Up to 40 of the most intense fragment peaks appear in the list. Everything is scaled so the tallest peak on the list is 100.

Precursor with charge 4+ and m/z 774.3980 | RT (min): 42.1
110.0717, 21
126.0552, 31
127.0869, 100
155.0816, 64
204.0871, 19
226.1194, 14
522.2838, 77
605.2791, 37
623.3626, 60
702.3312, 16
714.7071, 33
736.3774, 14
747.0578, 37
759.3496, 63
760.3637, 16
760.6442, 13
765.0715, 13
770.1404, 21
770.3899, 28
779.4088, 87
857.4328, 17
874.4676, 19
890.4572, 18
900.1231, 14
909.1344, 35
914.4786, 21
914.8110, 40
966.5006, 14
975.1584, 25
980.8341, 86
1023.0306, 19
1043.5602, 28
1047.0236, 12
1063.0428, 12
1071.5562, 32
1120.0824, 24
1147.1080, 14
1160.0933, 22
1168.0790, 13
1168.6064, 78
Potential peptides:
1. GPPQQGGHPPPPQGRPQGPPQQ[Deamidated]GGHPRPPR, probability 0.45
2. GPPQQGGHPPPPQGRPQGPPQ[Deamidated]QGGHPRPPR, probability 0.25
3. GPPQQGGHPPPPQGRPQGPPQQGGHPR[Deamidated]PPR, probability 0.05
4. GPPQQGGHPPPPQGRPQ[Deamidated]GPPQQGGHPRPPR, probability 0.05
5. something else, probability 0.20
Protein: Salivary acidic proline-rich phosphoprotein 1/2 (PRH1, P02810)
Position in protein: 93-122
Species: Homo sapiens
Precursor neutral mass: 3093.563 Da
Peak identities (best match):
- 110.0717: imm H
- 127.0869: a2+
- 155.0816: b2+
- 226.1194: int. PQ
- 605.2791: int. PQQGGH
- 714.7071: y20+++
- 747.0578: y21+++
- 759.3496: b8+
- 770.1404: precursor-NH3++++
- 770.3899: precursor-NH3++++ 13C
- 779.4088: y22+++
- 857.4328: b17++
- 980.8341: y28+++
- 1023.0306: y19++
- 1047.0236: b21++
- 1063.0428: y20-NH3++
- 1071.5562: y20++
- 1120.0824: y21++
- 1160.0933: y22-NH3++
- 1168.6064: y22++

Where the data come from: The sample under study is from Homo sapiens. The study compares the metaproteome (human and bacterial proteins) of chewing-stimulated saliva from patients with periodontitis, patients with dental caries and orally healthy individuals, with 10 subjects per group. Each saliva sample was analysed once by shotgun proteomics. Fragmentation technique: HCD.